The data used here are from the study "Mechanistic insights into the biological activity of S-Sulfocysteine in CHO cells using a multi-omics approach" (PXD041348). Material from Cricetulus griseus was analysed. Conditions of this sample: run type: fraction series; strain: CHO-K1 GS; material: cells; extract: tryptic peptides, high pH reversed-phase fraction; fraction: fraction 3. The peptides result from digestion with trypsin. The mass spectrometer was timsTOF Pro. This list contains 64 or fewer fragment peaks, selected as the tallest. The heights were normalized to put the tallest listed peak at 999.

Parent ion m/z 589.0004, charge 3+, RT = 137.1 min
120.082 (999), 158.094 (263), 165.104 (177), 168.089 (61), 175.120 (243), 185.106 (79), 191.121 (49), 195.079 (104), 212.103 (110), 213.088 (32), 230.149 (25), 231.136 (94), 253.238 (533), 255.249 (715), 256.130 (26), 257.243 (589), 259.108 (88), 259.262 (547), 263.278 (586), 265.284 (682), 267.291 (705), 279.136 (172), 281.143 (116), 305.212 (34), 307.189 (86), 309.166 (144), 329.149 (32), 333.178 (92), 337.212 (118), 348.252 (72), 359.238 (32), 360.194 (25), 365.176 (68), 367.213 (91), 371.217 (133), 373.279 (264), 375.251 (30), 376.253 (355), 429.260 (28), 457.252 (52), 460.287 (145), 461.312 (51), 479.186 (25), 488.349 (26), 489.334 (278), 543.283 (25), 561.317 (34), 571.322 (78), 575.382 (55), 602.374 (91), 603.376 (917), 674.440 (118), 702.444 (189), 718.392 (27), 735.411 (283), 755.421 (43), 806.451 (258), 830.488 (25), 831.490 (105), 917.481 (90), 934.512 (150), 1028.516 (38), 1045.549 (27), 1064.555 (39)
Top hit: (+304.21)-AINVEQAFQTIAR
Posterior probability: 99%
Lower-ranked matches: nothing close
Formula: C72[13C]7H130N20[15N]2O23
Calculated mass: 1763.9855 Da
Mass error: -3.5 ppm
Cleavages seen: 10 of 12
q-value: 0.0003
Protein: Ras-related protein Rab-7a (Rab7a, G3HID1)
Residues: 159-171
Taxon: Cricetulus griseus
Order taken from the database: F8-Q9, I11-A12
Fragment annotation:
120.082 999 Imm-F
158.094 263 y(1)-NH3
165.104 177 ?
168.089 61 ?
175.120 243 y(1)
185.106 79 ?
191.121 49 ?
195.079 104 ?
212.103 110 ?
213.088 32 ?
230.149 25 ?
231.136 94 ?
253.238 533 ?
255.249 715 ?
256.130 26 ?
257.243 589 ?
259.108 88 ?
259.262 547 ?
263.278 586 ?
265.284 682 ?
267.291 705 ?
279.136 172 ?
281.143 116 ?
305.212 34 cleaved tag
307.189 86 ?
309.166 144 ?
329.149 32 ?
333.178 92 ?
337.212 118 ?
348.252 72 a(1)
359.238 32 y(3)
360.194 25 ?
365.176 68 ?
367.213 91 ?
371.217 133 ?
373.279 264 ?
375.251 30 ?
376.253 355 b(1)
429.260 28 ?
457.252 52 ?
460.287 145 y(4)
461.312 51 ?
479.186 25 ?
488.349 26 ?
489.334 278 b(2)
543.283 25 ?
561.317 34 ?
571.322 78 y(5)-NH3
575.382 55 a(3)
602.374 91 ?
603.376 917 b(3)
674.440 118 ?
702.444 189 b(4)
718.392 27 y(6)-NH3
735.411 283 y(6)
755.421 43 ?
806.451 258 y(7)
830.488 25 ?
831.490 105 b(5)
917.481 90 y(8)-NH3
934.512 150 y(8)
1028.516 38 ?
1045.549 27 y(9)-H2O
1064.555 39 ?